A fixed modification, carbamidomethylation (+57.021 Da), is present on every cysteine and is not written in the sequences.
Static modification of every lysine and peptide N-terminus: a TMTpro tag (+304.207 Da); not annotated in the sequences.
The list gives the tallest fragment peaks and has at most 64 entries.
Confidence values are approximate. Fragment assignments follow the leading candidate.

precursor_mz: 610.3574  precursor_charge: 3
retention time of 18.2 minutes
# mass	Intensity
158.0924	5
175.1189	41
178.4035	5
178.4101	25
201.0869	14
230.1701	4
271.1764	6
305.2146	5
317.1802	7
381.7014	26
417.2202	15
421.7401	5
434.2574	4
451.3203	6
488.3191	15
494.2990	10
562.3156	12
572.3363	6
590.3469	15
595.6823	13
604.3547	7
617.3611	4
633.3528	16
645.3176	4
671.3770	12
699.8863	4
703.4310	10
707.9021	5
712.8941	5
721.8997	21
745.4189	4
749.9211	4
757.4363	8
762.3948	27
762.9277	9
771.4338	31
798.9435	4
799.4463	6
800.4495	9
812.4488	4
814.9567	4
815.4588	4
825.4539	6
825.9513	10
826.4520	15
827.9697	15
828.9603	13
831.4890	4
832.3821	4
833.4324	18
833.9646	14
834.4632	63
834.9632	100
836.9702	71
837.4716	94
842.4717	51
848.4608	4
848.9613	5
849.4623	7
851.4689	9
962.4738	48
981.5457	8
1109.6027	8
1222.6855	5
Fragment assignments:
842.4717 y7
175.1189 y1
771.4338 b11++
721.8997 b10++
590.3469 b3
827.9697 b12++
488.3191 y4
671.3770 b9++
494.2990 b6++
703.4310 b4
762.9277 b11-NH3++
981.5457 y8-NH3
1109.6027 y9-NH3
604.3547 precursor-H2O+++
825.4539 y7-NH3
271.1764 y2-NH3
572.3363 b3-H2O
421.7401 y7++
158.0924 y1-NH3
305.2146 intact tag
1222.6855 y10-NH3
712.8941 b10-H2O++
745.4189 y6
617.3611 y5
831.4890 b5
Suggested sequence: PSTLQRPQETVIR - secure, 99%
Formula: C73[13C]7H138N22[15N]2O24; Precursor error: +0.7 ppm; Intensity explained: 30%; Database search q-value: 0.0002; Precursor neutral mass: 1828.050 Da; Stretches of unproven order: P1-T3

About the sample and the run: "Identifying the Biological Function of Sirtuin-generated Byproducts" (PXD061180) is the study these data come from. Species of origin: Homo sapiens. Conditions of this sample: strain: HCT116; material: cell lysate; extract: soluble fraction after 48-58 °C heat gradient; multiplexed treatments: water control, O-acetyl-ADP-ribose, ADP-ribose, nicotinamide, NAD, AMP (1 mM each). Protease: trypsin. Acquisition: HCD on Orbitrap Fusion Lumos.